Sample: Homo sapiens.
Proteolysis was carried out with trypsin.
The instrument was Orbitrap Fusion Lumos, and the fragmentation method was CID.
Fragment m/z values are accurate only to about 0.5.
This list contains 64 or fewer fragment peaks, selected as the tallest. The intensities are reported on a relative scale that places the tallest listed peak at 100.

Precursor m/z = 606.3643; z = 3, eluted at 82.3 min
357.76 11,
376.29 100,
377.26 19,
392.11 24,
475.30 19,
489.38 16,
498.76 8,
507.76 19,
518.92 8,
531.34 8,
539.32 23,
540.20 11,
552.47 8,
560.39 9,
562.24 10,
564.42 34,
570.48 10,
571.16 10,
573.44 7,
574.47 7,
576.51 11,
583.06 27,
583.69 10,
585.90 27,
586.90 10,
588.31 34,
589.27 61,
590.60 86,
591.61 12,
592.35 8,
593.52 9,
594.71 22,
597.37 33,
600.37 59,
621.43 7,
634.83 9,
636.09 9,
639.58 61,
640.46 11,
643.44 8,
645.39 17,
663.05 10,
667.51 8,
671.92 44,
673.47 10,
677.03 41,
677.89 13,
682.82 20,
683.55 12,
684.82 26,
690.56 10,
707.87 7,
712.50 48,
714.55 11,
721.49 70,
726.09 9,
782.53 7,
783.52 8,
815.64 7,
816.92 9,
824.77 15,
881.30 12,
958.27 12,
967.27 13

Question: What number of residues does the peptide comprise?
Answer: 12 residues long.

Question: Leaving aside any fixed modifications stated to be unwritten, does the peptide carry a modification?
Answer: Yes, specifically a TMT 6/10/11-plex tag on K2 and a TMT 6/10/11-plex tag on K12.

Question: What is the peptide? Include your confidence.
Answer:
1) DK[TMT6plex]PTETLLNTVK[TMT6plex] (99%)

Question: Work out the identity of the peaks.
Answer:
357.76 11 ?,
376.29 100 y1,
377.26 19 y1+i,
392.11 24 ?,
475.30 19 y2,
489.38 16 ?,
498.76 8 b7-18^2,
507.76 19 b7^2,
518.92 8 ?,
531.34 8 ?,
539.32 23 ?,
540.20 11 ?,
552.47 8 ?,
560.39 9 ?,
562.24 10 ?,
564.42 34 b8^2,
570.48 10 b3,
571.16 10 ?,
573.44 7 ?,
574.47 7 ?,
576.51 11 y3,
583.06 27 ?,
583.69 10 ?,
585.90 27 ?,
586.90 10 ?,
588.31 34 ?,
589.27 61 ?,
590.60 86 ?,
591.61 12 ?,
592.35 8 ?,
593.52 9 ?,
594.71 22 ?,
597.37 33 ?,
600.37 59 precursor-18^3,
621.43 7 b9^2,
634.83 9 ?,
636.09 9 ?,
639.58 61 ?,
640.46 11 ?,
643.44 8 ?,
645.39 17 ?,
663.05 10 ?,
667.51 8 ?,
671.92 44 b10^2,
673.47 10 ?,
677.03 41 ?,
677.89 13 ?,
682.82 20 ?,
683.55 12 ?,
684.82 26 ?,
690.56 10 y4,
707.87 7 ?,
712.50 48 b11-18^2,
714.55 11 ?,
721.49 70 b11^2,
726.09 9 ?,
782.53 7 b5-18,
783.52 8 ?,
815.64 7 ?,
816.92 9 ?,
824.77 15 ?,
881.30 12 ?,
958.27 12 ?,
967.27 13 ?

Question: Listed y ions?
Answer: y1, y2, y3 and y4.

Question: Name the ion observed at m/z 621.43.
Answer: m/z 621.43 is b9^2: the first 9 residues (DKPTETLLN), charge 2+.

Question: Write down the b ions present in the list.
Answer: b3, b7, b8, b9, b10 and b11.

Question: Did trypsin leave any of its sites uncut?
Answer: No, none.